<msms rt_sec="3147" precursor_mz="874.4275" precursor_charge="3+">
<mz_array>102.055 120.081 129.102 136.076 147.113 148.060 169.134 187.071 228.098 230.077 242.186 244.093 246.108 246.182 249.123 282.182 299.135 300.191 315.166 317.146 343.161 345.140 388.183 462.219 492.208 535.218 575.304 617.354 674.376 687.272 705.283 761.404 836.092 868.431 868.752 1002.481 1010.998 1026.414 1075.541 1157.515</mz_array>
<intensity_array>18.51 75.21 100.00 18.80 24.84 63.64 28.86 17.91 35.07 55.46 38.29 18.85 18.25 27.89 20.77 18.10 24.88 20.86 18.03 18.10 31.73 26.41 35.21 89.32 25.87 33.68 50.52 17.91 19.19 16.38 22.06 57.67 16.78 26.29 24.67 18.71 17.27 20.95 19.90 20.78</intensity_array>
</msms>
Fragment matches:
102.055 → immonium E
120.081 → immonium F
136.076 → immonium Y
148.060 → y1
187.071 → int. GE
228.098 → b2-H2O
242.186 → int. LK
244.093 → int. DQ
246.108 → b2
249.123 → int. FT
282.182 → int. VLS-H2O
299.135 → b3-H2O
300.191 → int. VLS
315.166 → int. KGE
317.146 → b3
343.161 → int. DQV
345.140 → int. TDQ
388.183 → b4
462.219 → y4
492.208 → int. FTDQ
535.218 → b5
575.304 → y5
674.376 → y6
705.283 → b7-H2O
761.404 → y7
868.431 → p-H2O+++
868.752 → p-NH3+++
1026.414 → b10-H2O
1157.515 → b11
Assignment: [Carbamidomethyl]-STAAM[Oxidation]STYTGIFTDQVLSVLKGEE
Match probability: 40%
Other contenders: anything else - 60%
Measured neutral mass: 2620.261 Da

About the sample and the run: Sample from Homo sapiens. Experimental condition: material: HDL from plasma; clinical group: hemodialysis, non-diabetic. The protein sample was treated with trypsin for digestion. Acquisition was done on Q Exactive.